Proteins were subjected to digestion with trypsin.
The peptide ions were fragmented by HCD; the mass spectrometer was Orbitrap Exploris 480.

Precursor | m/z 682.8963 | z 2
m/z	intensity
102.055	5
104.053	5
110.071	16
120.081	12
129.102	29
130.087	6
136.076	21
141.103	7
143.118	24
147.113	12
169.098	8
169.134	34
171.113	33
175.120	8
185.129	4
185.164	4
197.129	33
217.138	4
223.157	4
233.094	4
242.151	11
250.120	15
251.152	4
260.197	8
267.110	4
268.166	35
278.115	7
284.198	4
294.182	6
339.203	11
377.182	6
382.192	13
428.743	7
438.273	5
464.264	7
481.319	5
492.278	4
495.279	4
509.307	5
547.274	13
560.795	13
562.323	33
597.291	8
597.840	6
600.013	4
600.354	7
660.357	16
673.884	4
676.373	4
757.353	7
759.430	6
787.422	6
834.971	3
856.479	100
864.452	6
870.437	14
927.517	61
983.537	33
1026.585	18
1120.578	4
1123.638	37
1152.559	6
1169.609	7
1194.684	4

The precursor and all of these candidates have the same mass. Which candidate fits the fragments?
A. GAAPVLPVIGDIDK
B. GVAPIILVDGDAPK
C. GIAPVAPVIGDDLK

C, sequence GIAPVAPVIGDDLK.

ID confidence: 0.99
Peaks accounted for: 147.113 y1, 260.197 y2, 547.274 y5, 660.357 y6, 759.430 y7, 856.479 y8, 428.743 y8^2, 927.517 y9, 464.264 y9^2, 1026.585 y10, 1123.638 y11, 562.323 y11^2, 1194.684 y12, 597.840 y12^2, 171.113 b2, 242.151 b3, 339.203 b4, 438.273 b5, 509.307 b6, 129.102 y1-H2O, 130.087 y1-NH3, 143.118 a2, 673.884 prec-H2O^2, 141.103 internal-AP-CO, 169.098 internal-AP, 169.134 internal-PV-CO, 185.129 internal-IA, 197.129 internal-PV, 268.166 internal-APV, 597.291 internal-PVIGDD